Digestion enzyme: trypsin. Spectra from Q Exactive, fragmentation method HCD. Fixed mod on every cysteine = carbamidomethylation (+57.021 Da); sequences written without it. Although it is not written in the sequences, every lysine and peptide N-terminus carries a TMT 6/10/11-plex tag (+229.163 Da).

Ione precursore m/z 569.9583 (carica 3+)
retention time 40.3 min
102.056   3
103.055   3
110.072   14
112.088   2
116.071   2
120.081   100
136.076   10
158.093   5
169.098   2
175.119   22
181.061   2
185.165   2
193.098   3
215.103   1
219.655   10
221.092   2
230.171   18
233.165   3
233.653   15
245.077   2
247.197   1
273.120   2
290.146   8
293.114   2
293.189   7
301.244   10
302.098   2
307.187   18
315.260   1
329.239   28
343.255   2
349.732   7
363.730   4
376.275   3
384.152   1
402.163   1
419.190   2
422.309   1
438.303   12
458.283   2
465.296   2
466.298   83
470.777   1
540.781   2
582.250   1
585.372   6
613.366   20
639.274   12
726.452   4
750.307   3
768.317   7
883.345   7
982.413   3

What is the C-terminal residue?
That is arginine (R).

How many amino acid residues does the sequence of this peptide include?
12 residues long.

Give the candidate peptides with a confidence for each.
VHFLVDEGYEDR
Confidence: high

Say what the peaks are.
175.12 y1
290.15 y2
419.19 y3
582.25 y4
639.27 y5
768.32 y6
883.35 y7
982.41 y8
329.24 b1
466.30 b2
233.65 b2 2+
613.37 b3
307.19 b3 2+
726.45 b4
363.73 b4 2+
470.78 b6 2+
158.09 y1-NH3
273.12 y2-NH3
402.16 y3-NH3
750.31 y6-H2O
301.24 a1
438.30 a2
585.37 a3
193.10 int. GY-CO
215.10 int. VD
221.09 int. GY
245.08 int. DE
293.11 int. YE
302.10 int. DEG
102.06 imm. E
110.07 imm. H
112.09 imm. R-NH3
120.08 imm. F
136.08 imm. Y
230.17 intact tag

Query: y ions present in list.
y1, y2, y3, y4, y5, y6, y7 and y8.

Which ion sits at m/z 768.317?
m/z 768.317 is due to y6, that is, the last 6 residues (EGYEDR), charge 1+.

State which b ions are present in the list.
b1, b2, b3, b4 and b6.

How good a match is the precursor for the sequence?
The m/z should be 569.9562 in theory, so the error is +3.7 ppm.